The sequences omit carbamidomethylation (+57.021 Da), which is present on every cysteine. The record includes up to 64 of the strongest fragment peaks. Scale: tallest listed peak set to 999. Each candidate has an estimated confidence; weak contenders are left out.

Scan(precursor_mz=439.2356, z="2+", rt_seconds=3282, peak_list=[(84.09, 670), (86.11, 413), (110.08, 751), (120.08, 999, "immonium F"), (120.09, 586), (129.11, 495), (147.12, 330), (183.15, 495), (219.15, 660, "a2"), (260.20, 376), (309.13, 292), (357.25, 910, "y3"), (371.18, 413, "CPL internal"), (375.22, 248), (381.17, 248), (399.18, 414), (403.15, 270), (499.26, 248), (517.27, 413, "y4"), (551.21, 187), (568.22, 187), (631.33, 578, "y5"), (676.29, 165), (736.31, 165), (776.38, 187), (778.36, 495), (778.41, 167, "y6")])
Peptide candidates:
* VFNCPLK [0.95]
PTMs: only the fixed ones
Formula: C40H64N10O10S
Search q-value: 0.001
Measured neutral mass: 876.457 Da

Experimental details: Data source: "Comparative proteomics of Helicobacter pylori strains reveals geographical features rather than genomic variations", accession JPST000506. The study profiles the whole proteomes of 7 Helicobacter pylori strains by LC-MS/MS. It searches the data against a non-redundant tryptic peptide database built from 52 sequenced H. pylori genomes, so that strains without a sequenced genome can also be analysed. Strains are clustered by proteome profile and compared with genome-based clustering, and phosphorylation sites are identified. The proteins were cleaved with trypsin.